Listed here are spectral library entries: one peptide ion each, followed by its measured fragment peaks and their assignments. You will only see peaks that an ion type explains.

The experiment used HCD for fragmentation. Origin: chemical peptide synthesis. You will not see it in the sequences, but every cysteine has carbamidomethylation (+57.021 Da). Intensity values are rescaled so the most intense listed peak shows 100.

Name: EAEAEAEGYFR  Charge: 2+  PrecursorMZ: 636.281
102.055 (39%) "a1"
120.081 (57%) "immonium F"
136.076 (59%) "immonium Y"
158.092 (12%) "y1-17"
173.092 (63%) "a2"
175.119 (54%) "y1"
183.077 (62%) "b2-18"
187.071 (6%) "int. EG"
201.087 (100%) "b2"
258.107 (8%) "int. AEG"
272.124 (12%) "int. AEA"
305.160 (17%) "y2-17"
312.119 (67%) "b3-18"
322.186 (20%) "y2"
330.129 (21%) "b3"
383.157 (14%) "b4-18"
421.175 (5%) "int. AEGY"
485.253 (8%) "y3"
542.273 (85%) "y4"
653.310 (10%) "y5-18"
671.313 (45%) "y5"
742.352 (98%) "y6"
853.386 (14%) "y7-18"
871.395 (48%) "y7"
942.432 (57%) "y8"
1071.472 (21%) "y9"
Confidence in the match: confident, 99%

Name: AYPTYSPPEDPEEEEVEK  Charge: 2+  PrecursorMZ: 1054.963
136.075 (16%) "immonium Y"
171.113 (12%) "int. PT-28"
181.097 (23%) "int. PT-18"
199.108 (32%) "int. PT"
207.113 (12%) "a2"
235.108 (8%) "b2"
258.144 (5%) "y2-18"
276.156 (12%) "y2"
342.130 (5%) "int. PED"
344.160 (22%) "int. YPT-18"
356.147 (5%) "int. PEE"
362.172 (14%) "int. YPT"
375.223 (6%) "y3"
415.199 (10%) "b4-18"
433.214 (7%) "b4"
439.185 (24%) "int. PPED"
449.202 (25%) "int. PTYS"
614.231 (9%) "int. PEEEE"
655.308 (10%) "a6"
665.289 (17%) "y11^2"
683.305 (7%) "b6"
713.299 (5%) "int. PEEEEV"
713.815 (84%) "y12^2"
988.445 (80%) "y8"
1103.471 (8%) "y9"
1232.527 (5%) "y10"
1329.579 (29%) "y11"
1408.618 (6%) "y12-18"
1426.623 (100%) "y12"
1513.655 (28%) "y13"
Confidence in the match: confident, 99%